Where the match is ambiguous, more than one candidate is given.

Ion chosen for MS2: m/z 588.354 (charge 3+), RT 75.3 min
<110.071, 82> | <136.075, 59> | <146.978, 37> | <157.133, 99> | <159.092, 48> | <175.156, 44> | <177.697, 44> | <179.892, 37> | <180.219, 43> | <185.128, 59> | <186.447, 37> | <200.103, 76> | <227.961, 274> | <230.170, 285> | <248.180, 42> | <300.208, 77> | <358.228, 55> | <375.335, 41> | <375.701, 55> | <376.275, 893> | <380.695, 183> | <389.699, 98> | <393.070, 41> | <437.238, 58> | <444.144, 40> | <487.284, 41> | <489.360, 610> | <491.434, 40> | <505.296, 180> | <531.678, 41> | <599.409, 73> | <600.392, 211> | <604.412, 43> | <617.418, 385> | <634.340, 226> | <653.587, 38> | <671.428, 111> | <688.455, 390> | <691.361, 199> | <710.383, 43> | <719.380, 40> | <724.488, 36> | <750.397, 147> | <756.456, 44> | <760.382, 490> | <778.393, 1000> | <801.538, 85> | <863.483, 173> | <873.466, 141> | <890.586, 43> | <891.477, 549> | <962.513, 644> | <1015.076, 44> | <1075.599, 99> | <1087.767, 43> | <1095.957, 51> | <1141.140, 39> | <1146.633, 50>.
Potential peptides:
1. [+229.1629]-QFEGSLALAQLK[+229.1629] (0.99)
PTMs: a TMT 6/10/11-plex tag on the N-terminus and a TMT 6/10/11-plex tag on K12
Formula: C75[13C]8H137N17[15N]2O22
Share of listed intensity explained: 79%
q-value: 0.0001
Protein: Myosin heavy chain 95F (jar, Q01989)
Position in protein: 674-685
Protein's organism: Drosophila melanogaster
Observed mass: 1762.040 Da
Interpreted peaks:
<110.071, 82> <unknown> | <136.075, 59> <unknown> | <146.978, 37> <unknown> | <157.133, 99> <internal LA-CO> | <159.092, 48> <unknown> | <175.156, 44> <unknown> | <177.697, 44> <unknown> | <179.892, 37> <unknown> | <180.219, 43> <unknown> | <185.128, 59> <internal LA> | <186.447, 37> <unknown> | <200.103, 76> <internal AQ> | <227.961, 274> <unknown> | <230.170, 285> <whole tag> | <248.180, 42> <unknown> | <300.208, 77> <unknown> | <358.228, 55> <b1> | <375.335, 41> <unknown> | <375.701, 55> <unknown> | <376.275, 893> <y1> | <380.695, 183> <unknown> | <389.699, 98> <unknown> | <393.070, 41> <unknown> | <437.238, 58> <unknown> | <444.144, 40> <unknown> | <487.284, 41> <b2-H2O> | <489.360, 610> <y2> | <491.434, 40> <unknown> | <505.296, 180> <b2> | <531.678, 41> <unknown> | <599.409, 73> <y3-H2O> | <600.392, 211> <y3-NH3> | <604.412, 43> <unknown> | <617.418, 385> <y3> | <634.340, 226> <b3> | <653.587, 38> <unknown> | <671.428, 111> <y4-NH3> | <688.455, 390> <y4> | <691.361, 199> <b4> | <710.383, 43> <unknown> | <719.380, 40> <unknown> | <724.488, 36> <unknown> | <750.397, 147> <a5> | <756.456, 44> <unknown> | <760.382, 490> <b5-H2O> | <778.393, 1000> <b5> | <801.538, 85> <y5> | <863.483, 173> <a6> | <873.466, 141> <b6-H2O> | <890.586, 43> <unknown> | <891.477, 549> <b6> | <962.513, 644> <b7> | <1015.076, 44> <unknown> | <1075.599, 99> <b8> | <1087.767, 43> <unknown> | <1095.957, 51> <unknown> | <1141.140, 39> <unknown> | <1146.633, 50> <b9>.

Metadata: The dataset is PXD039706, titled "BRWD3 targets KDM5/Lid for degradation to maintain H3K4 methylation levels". The sample comes from Drosophila melanogaster. The sample: material: embryos; time: 18-24 h after egg laying; extract: anti-HA immunoprecipitation; mixed conditions: BRWD3-HA IP and Oregon-R control IP, 3 replicates each. The sample was digested using trypsin. Which instrument and fragmentation? Orbitrap Fusion and HCD.